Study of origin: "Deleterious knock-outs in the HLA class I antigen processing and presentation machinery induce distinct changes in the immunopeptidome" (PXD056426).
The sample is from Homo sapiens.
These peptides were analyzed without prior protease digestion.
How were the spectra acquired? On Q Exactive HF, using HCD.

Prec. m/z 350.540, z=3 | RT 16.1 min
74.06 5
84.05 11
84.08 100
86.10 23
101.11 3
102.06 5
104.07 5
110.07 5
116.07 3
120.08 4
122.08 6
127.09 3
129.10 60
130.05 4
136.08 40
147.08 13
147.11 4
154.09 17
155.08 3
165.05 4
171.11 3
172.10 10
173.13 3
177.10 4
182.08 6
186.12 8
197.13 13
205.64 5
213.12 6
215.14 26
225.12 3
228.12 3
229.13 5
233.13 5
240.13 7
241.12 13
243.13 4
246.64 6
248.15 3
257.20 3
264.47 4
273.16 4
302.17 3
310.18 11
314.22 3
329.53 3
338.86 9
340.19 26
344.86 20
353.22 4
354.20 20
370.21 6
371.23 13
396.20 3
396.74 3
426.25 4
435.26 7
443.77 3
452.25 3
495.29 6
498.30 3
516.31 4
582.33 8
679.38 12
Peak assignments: immonium K-NH3 = 84.08, immonium Y = 136.08, y6++ = 340.19, immonium L/I = 86.10, b3-NH3 = 354.20, prec-NH3+++ = 344.86, y2-NH3++ = 147.08, b2-NH3 = 241.12, b3 = 371.23, y6 = 679.38, y2 = 310.18, immonium E-H2O = 84.05, y5 = 582.33, b2-H2O = 240.13, int(PSGK) = 370.21, y4 = 495.29, y1 = 182.08, immonium E = 102.06, b3-H2O = 353.22, int(SGK) = 273.16, b8-NH3++ = 426.25, int(PSGKK) = 498.30, y7++ = 396.74, a1 = 101.11, int(GKK) = 314.22, y4++ = 248.15, y8-H2O++ = 452.25
Top hit: KELPSGKKY (99%)
Chemical formula: C48H80N12O14
Share of listed intensity explained: 58%
Bond coverage: 6 of 8
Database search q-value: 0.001
From protein: Peroxiredoxin-6 (PRDX6, P30041)
Residues: 209-217
Species: Homo sapiens